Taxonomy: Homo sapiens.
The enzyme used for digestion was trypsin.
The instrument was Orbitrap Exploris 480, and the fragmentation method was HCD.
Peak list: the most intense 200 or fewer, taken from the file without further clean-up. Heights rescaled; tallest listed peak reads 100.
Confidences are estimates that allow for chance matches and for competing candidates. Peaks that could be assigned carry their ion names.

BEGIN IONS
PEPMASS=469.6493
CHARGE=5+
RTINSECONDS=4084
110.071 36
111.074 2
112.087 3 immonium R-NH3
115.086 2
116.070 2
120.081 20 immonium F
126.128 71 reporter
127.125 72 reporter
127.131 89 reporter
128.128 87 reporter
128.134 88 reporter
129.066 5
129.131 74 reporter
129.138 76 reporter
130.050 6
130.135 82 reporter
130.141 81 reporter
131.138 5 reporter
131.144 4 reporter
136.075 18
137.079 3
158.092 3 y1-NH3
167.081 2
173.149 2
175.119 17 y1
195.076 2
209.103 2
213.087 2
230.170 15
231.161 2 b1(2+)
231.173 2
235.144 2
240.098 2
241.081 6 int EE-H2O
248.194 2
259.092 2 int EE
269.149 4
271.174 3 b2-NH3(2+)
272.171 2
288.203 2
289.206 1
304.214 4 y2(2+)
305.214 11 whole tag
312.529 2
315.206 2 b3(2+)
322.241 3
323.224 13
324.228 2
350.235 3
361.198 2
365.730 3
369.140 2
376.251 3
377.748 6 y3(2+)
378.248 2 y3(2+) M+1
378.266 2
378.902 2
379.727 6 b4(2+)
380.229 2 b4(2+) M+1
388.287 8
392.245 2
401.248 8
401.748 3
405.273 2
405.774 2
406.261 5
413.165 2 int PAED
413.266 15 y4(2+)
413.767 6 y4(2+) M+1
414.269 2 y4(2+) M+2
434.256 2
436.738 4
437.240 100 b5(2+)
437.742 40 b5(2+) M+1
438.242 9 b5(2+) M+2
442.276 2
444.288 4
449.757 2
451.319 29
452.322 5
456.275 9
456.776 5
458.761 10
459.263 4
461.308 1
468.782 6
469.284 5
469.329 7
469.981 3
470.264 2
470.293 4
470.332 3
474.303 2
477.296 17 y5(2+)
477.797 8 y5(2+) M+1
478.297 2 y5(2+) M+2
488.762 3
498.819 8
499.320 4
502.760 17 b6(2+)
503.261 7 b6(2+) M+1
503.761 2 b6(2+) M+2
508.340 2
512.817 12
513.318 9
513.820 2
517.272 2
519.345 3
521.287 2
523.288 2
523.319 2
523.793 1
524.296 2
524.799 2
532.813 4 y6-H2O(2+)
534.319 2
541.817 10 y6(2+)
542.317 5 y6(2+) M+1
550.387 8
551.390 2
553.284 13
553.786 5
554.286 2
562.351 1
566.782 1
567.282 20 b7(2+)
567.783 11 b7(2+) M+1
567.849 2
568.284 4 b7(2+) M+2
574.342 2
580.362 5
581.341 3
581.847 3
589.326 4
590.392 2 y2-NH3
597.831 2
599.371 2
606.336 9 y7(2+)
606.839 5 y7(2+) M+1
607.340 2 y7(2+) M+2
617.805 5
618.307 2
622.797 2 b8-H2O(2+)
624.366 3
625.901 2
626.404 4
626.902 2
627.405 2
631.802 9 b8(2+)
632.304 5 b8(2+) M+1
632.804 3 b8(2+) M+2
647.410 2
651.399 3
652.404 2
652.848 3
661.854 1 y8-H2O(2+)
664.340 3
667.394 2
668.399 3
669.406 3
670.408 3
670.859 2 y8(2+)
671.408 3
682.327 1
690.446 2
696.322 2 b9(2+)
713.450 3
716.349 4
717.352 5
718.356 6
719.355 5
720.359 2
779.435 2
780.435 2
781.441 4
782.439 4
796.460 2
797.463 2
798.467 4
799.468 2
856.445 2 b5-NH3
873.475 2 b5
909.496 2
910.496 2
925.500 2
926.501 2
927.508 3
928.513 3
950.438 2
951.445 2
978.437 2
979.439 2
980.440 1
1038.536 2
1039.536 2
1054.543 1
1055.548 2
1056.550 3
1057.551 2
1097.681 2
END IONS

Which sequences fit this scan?
(tmtpro)-RPAEDMEEEQAFK(tmtpro)R (confidence 0.99)

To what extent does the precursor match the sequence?
The calculated m/z equals 469.6500; accordingly, the error equals -1.6 ppm.

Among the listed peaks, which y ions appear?
y1, y2, y3, y4, y5, y6, y7 and y8.